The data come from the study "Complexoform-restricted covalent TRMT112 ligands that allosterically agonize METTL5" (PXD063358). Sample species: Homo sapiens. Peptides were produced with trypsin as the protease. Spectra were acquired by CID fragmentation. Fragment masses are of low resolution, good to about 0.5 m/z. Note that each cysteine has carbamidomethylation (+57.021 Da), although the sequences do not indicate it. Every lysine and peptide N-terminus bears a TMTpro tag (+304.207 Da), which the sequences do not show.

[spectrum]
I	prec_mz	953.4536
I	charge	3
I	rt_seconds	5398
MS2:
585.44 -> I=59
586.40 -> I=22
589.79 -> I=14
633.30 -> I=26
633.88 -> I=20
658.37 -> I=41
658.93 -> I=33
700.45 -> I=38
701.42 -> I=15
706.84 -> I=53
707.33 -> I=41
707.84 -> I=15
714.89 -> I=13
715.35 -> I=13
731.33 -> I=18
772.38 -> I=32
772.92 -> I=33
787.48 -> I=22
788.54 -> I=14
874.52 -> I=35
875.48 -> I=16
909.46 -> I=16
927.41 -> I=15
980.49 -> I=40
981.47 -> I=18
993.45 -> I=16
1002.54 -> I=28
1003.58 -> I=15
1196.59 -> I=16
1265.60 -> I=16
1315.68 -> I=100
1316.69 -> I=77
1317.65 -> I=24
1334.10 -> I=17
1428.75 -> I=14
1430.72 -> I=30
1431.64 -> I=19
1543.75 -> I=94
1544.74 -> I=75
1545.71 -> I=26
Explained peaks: y5 at 585.44; y5 isotope at 586.40; y13^2 at 658.37; y6 at 700.45; y6 isotope at 701.42; y14^2 at 714.89; b12^2 at 772.38; y7 at 787.48; y8 at 874.52; y8 isotope at 875.48; b6 at 909.46; b7 at 980.49; b7 isotope at 981.47; y10 at 1002.54; y10 isotope at 1003.58; b9 at 1196.59; b10-18 at 1265.60; y13 at 1315.68; y13 isotope at 1316.69; y14 at 1428.75; b11 at 1430.72; b11 isotope at 1431.64; b12 at 1543.75; b12 isotope at 1544.74
Ranked matches:
1. SSEDDAASESFLPSEGASSDPVTLR | 0.90
Matched intensity: 69%
Protein: E3 ubiquitin-protein ligase AMFR (AMFR, Q9UKV5)
Taxon: Homo sapiens
Neutral mass: 2857.339 Da